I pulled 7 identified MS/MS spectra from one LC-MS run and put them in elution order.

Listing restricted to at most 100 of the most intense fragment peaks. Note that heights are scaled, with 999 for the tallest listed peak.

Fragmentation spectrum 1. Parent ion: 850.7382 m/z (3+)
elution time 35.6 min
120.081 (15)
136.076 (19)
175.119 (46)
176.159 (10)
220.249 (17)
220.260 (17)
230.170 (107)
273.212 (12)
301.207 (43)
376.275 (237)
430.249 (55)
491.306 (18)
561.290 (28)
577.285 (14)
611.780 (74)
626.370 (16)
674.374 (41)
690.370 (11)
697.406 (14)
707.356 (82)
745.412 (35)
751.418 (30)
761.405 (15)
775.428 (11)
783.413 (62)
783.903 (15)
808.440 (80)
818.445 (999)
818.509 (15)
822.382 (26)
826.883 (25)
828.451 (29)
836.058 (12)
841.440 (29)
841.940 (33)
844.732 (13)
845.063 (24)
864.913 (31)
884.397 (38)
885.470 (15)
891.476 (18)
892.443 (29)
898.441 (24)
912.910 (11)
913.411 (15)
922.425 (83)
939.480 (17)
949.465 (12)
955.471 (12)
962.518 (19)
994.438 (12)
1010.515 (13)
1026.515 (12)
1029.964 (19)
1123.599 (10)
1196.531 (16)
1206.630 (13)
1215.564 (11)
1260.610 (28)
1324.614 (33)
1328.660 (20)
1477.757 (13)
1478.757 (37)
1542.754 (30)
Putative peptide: [TMT6plex]-NFTDDREDITTDDGYAFAVR, probability 0.99
Molecular formula: C107[13C]4H165N28[15N]O40 | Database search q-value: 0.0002 | Organism: Oceanidesulfovibrio marinus
Labelled peaks:
120.081	imm. F
136.076	imm. Y
175.119	y1
230.170	cleaved tag
611.780	b8++
707.356	b4
783.413	y7
822.382	b5
826.883	b12++
844.732	parent-H2O+++
845.063	parent-NH3+++
864.913	y15++
884.397	b13++
898.441	y8
912.910	b14++
913.411	b14++ 13C
922.425	y16++
994.438	b15++
1029.964	b16++
1215.564	y11
1328.660	y12

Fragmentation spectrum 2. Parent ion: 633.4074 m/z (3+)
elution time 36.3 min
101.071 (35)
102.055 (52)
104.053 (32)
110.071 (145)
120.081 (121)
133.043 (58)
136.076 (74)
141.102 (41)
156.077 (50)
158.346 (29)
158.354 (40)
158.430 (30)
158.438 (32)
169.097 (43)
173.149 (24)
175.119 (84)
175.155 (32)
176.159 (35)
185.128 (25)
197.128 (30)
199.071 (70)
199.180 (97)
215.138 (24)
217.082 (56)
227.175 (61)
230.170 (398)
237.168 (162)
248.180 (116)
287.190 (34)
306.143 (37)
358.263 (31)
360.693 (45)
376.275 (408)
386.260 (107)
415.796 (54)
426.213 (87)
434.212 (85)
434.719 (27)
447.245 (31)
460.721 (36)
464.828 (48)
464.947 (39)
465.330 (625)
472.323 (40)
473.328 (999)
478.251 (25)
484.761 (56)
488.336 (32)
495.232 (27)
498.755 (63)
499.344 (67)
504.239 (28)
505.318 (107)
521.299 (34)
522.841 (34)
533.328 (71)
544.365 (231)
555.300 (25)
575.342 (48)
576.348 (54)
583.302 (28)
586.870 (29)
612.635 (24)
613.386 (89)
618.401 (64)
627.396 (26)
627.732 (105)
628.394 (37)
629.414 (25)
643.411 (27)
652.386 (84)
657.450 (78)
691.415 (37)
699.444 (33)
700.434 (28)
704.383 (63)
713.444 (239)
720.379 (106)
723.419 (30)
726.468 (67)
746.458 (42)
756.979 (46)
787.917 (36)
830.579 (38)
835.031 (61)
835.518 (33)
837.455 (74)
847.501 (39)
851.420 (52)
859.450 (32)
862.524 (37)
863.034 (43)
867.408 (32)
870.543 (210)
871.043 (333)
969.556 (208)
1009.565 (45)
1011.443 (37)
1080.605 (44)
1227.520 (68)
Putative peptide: [TMT6plex]-GVINIQDVK[TMT6plex]PK[TMT6plex], probability 0.99
Molecular formula: C78[13C]12H155N18[15N]3O22 | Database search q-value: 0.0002
Labelled peaks:
101.071	imm. Q
230.170	cleaved tag
237.168	y2++
287.190	b1
358.263	a2
376.275	y1
386.260	b2
415.796	y3++
465.330	y4++
473.328	y2
499.344	b3
522.841	y5++
586.870	y6++
613.386	b4
627.396	parent-H2O+++
627.732	parent-NH3+++
643.411	y7++
700.434	y8++
713.444	b9++
726.468	b5
756.979	y9++
830.579	y3
969.556	b7

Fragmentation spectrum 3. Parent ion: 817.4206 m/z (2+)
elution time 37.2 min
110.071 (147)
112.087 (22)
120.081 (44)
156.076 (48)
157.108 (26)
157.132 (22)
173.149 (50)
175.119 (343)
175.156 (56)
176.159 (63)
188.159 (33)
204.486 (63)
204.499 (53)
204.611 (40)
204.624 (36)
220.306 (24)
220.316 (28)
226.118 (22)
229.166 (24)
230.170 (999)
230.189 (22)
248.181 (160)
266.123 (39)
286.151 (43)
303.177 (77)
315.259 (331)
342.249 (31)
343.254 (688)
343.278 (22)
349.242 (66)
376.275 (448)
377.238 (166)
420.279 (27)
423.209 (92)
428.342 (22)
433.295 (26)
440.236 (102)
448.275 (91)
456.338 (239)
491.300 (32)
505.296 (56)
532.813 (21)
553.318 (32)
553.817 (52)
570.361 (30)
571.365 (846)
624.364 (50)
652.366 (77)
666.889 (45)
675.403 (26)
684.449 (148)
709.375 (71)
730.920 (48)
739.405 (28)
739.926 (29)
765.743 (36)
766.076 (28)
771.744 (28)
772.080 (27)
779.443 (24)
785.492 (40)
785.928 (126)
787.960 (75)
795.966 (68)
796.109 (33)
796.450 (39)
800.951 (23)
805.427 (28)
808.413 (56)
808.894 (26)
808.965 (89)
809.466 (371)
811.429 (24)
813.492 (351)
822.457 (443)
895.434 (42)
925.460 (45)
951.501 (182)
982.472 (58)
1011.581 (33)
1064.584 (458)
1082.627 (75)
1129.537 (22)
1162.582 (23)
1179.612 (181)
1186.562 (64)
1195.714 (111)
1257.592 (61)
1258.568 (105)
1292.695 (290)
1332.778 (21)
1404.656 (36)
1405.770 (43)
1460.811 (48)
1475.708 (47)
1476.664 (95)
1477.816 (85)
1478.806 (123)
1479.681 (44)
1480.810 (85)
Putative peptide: [TMT6plex]-FAGFSGESMDK[TMT6plex], probability 0.90
Molecular formula: C67[13C]8H114N14[15N]2O22S | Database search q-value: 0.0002 | Organism: Oceanidesulfovibrio marinus
Labelled peaks:
120.081	imm. F
230.170	cleaved tag
349.242	a1
376.275	y1
377.238	b1
420.279	a2
448.275	b2
491.300	y2
505.296	b3
652.366	b4
709.375	y4
739.405	b5
808.413	parent-H2O++
808.894	parent-NH3++
895.434	y6
925.460	b7
982.472	y7
1129.537	y8
1186.562	y9
1257.592	y10
1258.568	b10
Looks chimeric with: [TMT6plex]-ILDIEPTAIHQR (2+), giving y1 175.119, y2 303.177, y3 440.236, b2 456.338, y4 553.318, b3 571.365, b4 684.449, b5 813.492, y7 822.457, y8 951.501, y9 1064.584, b8 1082.627, y10 1179.612, b9 1195.714, y11 1292.695, b10 1332.778

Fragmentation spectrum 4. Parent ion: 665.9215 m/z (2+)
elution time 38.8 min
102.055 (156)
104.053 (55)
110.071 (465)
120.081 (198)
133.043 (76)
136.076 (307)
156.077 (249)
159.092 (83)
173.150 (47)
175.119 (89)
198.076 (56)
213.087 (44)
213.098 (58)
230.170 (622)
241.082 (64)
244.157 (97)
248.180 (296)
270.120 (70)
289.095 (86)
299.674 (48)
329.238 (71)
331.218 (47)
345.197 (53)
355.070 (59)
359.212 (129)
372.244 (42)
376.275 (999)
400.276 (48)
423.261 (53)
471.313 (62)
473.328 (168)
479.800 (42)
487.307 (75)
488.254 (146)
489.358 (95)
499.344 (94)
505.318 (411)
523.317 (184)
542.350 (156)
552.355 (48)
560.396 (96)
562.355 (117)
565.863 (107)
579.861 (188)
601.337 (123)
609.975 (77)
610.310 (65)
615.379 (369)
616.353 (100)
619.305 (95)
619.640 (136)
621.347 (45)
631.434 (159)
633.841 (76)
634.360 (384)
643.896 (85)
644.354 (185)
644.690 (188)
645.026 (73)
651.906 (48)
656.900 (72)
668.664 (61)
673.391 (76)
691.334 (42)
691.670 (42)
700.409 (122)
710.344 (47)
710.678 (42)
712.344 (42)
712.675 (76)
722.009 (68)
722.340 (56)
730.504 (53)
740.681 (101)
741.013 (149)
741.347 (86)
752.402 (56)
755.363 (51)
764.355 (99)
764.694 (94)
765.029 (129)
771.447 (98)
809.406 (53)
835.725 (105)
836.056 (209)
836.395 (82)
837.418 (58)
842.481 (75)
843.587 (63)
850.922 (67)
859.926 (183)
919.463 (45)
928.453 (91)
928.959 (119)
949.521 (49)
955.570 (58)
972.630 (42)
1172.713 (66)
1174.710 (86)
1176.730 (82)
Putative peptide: [TMT6plex]-EELVAAIK[TMT6plex], probability 0.99
Molecular formula: C55[13C]8H109N11[15N]2O17 | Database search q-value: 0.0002 | Organism: Oceanidesulfovibrio marinus
Labelled peaks:
102.055	imm. E
230.170	cleaved tag
331.218	a1
359.212	b1
376.275	y1
488.254	b2
489.358	y2
560.396	y3
601.337	b3
631.434	y4
700.409	b4
730.504	y5
771.447	b5
842.481	b6
843.587	y6
955.570	b7
972.630	y7

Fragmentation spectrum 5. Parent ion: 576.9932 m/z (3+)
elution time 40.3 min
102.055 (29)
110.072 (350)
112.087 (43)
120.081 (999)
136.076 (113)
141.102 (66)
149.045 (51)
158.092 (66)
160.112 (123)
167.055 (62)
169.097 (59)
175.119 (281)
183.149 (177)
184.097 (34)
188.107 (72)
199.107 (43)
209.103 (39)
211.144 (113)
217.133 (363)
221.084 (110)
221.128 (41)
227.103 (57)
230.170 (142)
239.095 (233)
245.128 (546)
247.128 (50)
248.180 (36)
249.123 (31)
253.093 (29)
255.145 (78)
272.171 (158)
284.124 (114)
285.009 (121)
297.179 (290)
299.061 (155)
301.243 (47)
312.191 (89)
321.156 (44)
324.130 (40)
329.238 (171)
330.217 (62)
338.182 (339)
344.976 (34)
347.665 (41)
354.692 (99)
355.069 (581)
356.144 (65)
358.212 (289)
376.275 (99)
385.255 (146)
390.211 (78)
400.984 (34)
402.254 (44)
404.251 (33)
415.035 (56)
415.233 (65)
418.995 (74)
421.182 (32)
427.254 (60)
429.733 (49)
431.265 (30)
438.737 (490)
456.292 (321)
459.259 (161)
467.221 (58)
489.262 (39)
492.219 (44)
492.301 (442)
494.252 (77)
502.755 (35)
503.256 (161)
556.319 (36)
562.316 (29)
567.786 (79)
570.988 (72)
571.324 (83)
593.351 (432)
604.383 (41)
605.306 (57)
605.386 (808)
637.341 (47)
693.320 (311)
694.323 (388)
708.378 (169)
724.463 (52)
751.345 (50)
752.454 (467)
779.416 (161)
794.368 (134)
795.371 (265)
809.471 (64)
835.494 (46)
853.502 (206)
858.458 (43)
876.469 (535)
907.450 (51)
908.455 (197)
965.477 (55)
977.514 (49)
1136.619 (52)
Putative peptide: [TMT6plex]-VYIFTPADHALPR, probability 0.99
Molecular formula: C79[13C]4H126N19[15N]O20 | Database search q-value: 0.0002
Labelled peaks:
110.072	imm. H
112.087	imm. R-NH3
120.081	imm. F
136.076	imm. Y
141.102	internal-PA-CO
158.092	y1-NH3
169.097	internal-PA
175.119	y1
183.149	internal-LP-CO
199.107	internal-TP
209.103	internal-HA
211.144	internal-LP
221.128	internal-FT-CO
230.170	cleaved tag
249.123	internal-FT
253.093	internal-DH
255.145	y2-NH3
272.171	y2
284.124	internal-PAD
297.179	y5++
301.243	a1
324.130	internal-ADH
329.238	b1
354.692	y6++
385.255	y3
390.211	y7++
421.182	internal-PADH
429.733	y8-H2O++
438.737	y8++
456.292	y4
459.259	internal-IFTP
489.262	y9++
492.219	internal-PADHA
492.301	b2
570.988	parent-H2O+++
571.324	parent-H2O+++ 13C
593.351	y5
605.306	internal-PADHAL
605.386	b3
637.341	b9++
708.378	y6
724.463	a4
752.454	b4
779.416	y7
835.494	b5-H2O
853.502	b5
858.458	y8-H2O
876.469	y8
977.514	y9
1136.619	b8

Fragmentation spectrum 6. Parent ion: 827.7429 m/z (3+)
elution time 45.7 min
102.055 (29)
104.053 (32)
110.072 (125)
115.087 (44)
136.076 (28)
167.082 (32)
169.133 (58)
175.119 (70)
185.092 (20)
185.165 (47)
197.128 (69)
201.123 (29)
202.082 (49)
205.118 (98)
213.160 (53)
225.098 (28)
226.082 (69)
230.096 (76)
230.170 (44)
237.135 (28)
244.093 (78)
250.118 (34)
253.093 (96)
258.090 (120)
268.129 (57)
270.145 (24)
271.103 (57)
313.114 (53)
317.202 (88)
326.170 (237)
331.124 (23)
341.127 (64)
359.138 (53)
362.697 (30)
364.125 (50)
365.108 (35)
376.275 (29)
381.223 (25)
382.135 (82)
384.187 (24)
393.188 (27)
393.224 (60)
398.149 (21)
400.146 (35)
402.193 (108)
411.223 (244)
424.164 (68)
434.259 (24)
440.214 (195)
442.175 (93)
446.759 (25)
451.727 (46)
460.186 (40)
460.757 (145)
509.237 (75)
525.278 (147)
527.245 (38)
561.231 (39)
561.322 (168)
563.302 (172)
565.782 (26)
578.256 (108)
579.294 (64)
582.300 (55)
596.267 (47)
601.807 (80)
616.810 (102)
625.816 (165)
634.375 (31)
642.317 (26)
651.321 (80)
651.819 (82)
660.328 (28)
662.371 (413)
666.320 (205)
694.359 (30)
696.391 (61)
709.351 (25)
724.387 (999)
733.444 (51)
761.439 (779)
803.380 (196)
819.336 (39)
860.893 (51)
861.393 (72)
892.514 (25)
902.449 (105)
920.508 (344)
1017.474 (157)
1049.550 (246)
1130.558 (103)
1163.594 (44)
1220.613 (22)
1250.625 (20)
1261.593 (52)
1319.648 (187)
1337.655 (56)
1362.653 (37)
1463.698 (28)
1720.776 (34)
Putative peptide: [TMT6plex]-GFEVVPC[Carbamidomethyl]TTMLDVHSGEAFR, probability 0.99
Molecular formula: C106[13C]4H170N27[15N]O33S2 | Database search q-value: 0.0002 | Organism: Oceanidesulfovibrio marinus
Labelled peaks:
102.055	imm. E
104.053	imm. M
110.072	imm. H
175.119	y1
230.170	cleaved tag
341.127	internal-PC[Carbamidomethyl]T-H2O
359.138	internal-PC[Carbamidomethyl]T
393.188	y7-H2O++
393.224	y3
402.193	y7++
434.259	b2
451.727	y8++
460.186	internal-PC[Carbamidomethyl]TT
509.237	y9++
563.302	b3
565.782	y10++
579.294	y5
634.375	a4
662.371	b4
666.320	y6
733.444	a5
761.439	b5
803.380	y7
860.893	y15++
861.393	y15++ 13C
902.449	y8
1017.474	y9
1130.558	y10
1220.613	b9
1261.593	y11
1362.653	y12
1463.698	y13
1720.776	y15

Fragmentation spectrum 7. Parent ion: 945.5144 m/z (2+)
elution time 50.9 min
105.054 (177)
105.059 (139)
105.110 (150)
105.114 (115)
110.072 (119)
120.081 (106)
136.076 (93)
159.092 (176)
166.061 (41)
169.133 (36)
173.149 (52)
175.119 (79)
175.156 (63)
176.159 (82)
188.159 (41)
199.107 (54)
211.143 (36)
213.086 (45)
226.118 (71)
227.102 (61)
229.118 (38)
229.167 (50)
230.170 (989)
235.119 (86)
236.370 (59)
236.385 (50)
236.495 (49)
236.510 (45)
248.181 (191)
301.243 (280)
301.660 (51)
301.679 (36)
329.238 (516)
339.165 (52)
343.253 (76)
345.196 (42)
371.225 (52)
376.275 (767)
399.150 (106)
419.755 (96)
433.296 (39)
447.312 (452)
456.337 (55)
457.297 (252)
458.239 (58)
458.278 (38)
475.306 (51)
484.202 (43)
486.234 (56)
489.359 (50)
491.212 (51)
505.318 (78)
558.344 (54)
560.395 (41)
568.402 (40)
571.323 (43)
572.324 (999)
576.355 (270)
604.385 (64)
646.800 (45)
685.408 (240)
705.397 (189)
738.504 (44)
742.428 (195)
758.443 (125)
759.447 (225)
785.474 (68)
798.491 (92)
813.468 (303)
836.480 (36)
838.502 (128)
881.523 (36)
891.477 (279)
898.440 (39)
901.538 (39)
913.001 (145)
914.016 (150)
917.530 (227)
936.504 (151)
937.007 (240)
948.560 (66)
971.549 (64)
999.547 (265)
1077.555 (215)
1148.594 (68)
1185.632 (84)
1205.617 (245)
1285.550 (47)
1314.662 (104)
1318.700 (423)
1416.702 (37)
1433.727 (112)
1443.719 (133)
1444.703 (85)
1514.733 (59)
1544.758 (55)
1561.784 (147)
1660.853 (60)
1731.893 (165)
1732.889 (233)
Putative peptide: [TMT6plex]-VQDLGAWWEEAK[TMT6plex], probability 0.99
Molecular formula: C82[13C]8H134N18[15N]2O24 | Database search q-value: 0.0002 | Organism: Oceanidesulfovibrio marinus
Labelled peaks:
159.092	imm. W
229.118	internal-DL
230.170	cleaved tag
301.243	a1
329.238	b1
376.275	y1
447.312	y2
457.297	b2
558.344	y3-H2O
572.324	b3
576.355	y3
685.408	b4
705.397	y4
742.428	b5
785.474	a6
813.468	b6
891.477	y5
936.504	parent-H2O++
937.007	parent-H2O++ 13C
971.549	a7
999.547	b7
1077.555	y6
1148.594	y7
1185.632	b8
1205.617	y8
1314.662	b9
1318.700	y9
1416.702	y10-NH3
1433.727	y10
1443.719	b10
1544.758	y11-NH3
1561.784	y11

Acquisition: This sample is of Oceanidesulfovibrio marinus origin. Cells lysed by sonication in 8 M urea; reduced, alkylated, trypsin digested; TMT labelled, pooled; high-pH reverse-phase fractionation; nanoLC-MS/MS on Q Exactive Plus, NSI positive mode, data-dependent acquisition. Conditions of this sample: run type: fraction series; strain: CS1; material: cells. Protease: trypsin. Acquisition: HCD on Q Exactive Plus.